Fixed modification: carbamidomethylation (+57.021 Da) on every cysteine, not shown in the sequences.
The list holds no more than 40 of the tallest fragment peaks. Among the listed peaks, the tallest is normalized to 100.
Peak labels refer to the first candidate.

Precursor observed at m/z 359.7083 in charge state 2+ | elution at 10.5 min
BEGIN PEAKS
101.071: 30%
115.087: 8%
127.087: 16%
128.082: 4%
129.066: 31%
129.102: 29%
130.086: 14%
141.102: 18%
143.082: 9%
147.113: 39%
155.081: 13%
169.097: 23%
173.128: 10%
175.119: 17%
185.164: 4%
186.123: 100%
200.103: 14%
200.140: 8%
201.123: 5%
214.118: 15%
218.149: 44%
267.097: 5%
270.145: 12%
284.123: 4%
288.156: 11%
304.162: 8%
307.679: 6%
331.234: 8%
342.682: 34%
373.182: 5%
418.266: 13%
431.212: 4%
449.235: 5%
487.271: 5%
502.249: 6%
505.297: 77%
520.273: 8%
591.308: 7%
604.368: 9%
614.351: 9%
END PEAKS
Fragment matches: 129.102 y1-H2O | 130.086 y1-NH3 | 147.113 y1 | 186.123 a2 | 200.140 y2-H2O | 201.123 y2-NH3 | 214.118 b2 | 218.149 y2 | 270.145 SSI-H2O internal | 284.123 b3-NH3 | 288.156 SSI internal | 331.234 y3 | 418.266 y4 | 505.297 y5 | 604.368 y6
Interpretation: NVSSIAK [99%]
Matched intensity: 57%
Bonds covered: 6 of 6
Protein: NAD(P)-binding domain-containing protein (AXG93_960s1210, A0A176VIE5)
Organism: Marchantia polymorpha
Precursor neutral mass: 717.402 Da

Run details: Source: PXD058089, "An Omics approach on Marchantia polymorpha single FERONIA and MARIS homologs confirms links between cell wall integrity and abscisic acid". The material is from Marchantia polymorpha. The sample: run type: fraction series; material: thallus with rhizoids; pooled conditions: Tak-1, Tak-2, Mpfer-1, Mpmri-1; extract: strong cation exchange fractionation; fraction: SCX fraction 5. Digestion: trypsin. Precursors were fragmented using HCD; instrument: Q Exactive Plus.